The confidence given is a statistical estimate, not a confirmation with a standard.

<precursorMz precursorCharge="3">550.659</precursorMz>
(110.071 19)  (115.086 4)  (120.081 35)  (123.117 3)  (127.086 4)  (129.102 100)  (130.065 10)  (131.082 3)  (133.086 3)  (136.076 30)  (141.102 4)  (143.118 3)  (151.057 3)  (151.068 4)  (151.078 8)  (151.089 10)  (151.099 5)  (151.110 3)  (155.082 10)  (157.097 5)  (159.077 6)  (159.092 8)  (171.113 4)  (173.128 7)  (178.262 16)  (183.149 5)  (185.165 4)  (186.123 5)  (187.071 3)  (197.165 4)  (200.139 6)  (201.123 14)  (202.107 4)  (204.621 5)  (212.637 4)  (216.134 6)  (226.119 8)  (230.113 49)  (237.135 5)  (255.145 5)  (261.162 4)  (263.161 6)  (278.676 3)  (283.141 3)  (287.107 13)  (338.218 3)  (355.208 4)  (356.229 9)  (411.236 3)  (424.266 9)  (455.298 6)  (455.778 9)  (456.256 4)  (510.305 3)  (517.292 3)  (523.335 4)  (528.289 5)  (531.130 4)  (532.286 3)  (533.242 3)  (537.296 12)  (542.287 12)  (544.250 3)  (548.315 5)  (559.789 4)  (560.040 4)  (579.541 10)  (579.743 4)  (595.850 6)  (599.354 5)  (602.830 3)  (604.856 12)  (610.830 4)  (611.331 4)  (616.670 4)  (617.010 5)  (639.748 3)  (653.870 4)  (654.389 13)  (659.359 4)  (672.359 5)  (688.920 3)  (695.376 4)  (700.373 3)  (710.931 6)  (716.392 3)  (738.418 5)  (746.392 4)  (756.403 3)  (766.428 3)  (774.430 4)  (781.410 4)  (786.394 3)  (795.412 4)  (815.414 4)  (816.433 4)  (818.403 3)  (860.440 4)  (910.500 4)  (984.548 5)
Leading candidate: PGGAKVIDATGKLVIPGG - 99%
Modified residues: none
Formula: C74H128N20O22
Cleavages seen: 10 of 17
Protein match: Dihydropyrimidinase-related protein 5 (DPYSL5, Q9BPU6)
Order not fixed by the main ion series: P1-G2, G3-A4, I7-D8, A9-T10, G11-K12, P16-G18
Peak identities: 127.086 is a2, 155.082 is b2, 230.113 is y3, 255.145 is a4, 283.141 is b4, 411.236 is b5, 510.305 is b6, 548.315 is b12^2, 595.850 is b13-H2O^2, 604.856 is b13^2, 654.389 is b14^2, 710.931 is b15^2, 738.418 is b8, 910.500 is b10

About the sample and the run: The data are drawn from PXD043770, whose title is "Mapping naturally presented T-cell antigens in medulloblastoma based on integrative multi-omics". The sample was obtained from Homo sapiens. Recorded for this sample: material: brain tumor tissue; clinical group: medulloblastoma; extract: HLA class II immunoprecipitation (Tü39 and L243). The experiment did not involve protease digestion of the sample. The peptide ions were fragmented by HCD; the mass spectrometer was Orbitrap Fusion Lumos.